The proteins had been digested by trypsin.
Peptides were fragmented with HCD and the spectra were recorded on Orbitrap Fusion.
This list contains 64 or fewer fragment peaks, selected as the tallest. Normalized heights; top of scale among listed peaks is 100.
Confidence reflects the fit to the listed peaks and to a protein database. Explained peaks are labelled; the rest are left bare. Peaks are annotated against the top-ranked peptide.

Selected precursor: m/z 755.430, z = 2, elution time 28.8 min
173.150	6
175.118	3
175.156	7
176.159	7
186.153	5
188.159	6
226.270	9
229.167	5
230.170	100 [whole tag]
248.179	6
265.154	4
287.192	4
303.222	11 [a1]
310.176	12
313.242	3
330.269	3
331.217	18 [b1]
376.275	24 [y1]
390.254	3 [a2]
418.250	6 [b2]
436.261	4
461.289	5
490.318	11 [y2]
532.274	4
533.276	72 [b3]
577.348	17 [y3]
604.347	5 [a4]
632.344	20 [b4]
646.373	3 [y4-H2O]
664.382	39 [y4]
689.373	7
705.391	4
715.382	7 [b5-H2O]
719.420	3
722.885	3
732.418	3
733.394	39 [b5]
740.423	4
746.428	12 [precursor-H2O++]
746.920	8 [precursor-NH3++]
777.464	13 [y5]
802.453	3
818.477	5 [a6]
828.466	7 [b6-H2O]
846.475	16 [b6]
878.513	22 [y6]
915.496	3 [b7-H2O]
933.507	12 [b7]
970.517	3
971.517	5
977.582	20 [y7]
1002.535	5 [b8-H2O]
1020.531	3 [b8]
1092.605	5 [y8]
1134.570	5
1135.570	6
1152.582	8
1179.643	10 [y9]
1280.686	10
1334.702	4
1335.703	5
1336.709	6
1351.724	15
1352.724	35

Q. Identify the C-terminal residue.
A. Residue: lysine (K).

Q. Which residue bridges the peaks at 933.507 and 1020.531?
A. The peaks are 87.024 apart, matching serine (S) with residue mass 87.032.

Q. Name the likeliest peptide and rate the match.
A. (+229.16)-TSDVTISSNK(+229.16)
ID confidence: 99%